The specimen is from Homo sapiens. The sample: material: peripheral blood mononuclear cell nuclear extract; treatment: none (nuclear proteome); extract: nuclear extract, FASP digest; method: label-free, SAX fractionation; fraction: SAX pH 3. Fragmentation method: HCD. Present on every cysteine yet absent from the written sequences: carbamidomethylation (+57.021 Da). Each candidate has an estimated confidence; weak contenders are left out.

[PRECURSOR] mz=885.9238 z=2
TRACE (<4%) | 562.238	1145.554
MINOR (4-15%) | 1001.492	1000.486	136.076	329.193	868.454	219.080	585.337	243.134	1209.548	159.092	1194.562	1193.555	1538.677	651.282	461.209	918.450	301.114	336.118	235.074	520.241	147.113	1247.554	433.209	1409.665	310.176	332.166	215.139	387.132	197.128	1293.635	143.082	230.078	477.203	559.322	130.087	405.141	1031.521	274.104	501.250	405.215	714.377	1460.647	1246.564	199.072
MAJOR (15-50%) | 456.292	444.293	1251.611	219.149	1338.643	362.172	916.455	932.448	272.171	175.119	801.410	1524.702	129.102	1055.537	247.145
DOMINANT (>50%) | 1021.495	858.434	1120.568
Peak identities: 136.076 = immonium Y, 175.119 = y1, 219.080 = internal-SM, 219.149 = a2, 247.145 = b2, 274.104 = internal-DAS, 362.172 = b3, 405.141 = internal-DASM, 405.215 = a4, 433.209 = b4, 456.292 = y4, 520.241 = b5, 585.337 = y5, 651.282 = b6, 714.377 = y6, 801.410 = y7, 858.434 = y8, 1021.495 = y9, 1120.568 = y10, 1251.611 = y11, 1338.643 = y12, 1409.665 = y13, 1524.702 = y14
Leading candidate: FVDASMVYGSEEPLAR (almost certain, 99%)
Mods: none | Formula: C78H119N19O26S | Monoisotopic mass: 1769.8294 Da | Share of listed intensity explained: 56% | From protein: Myeloperoxidase (MPO, P05164) | Location: 336-351 | Measured neutral mass: 1769.833 Da | Residues the ladder does not order: F1-V2, P13-A15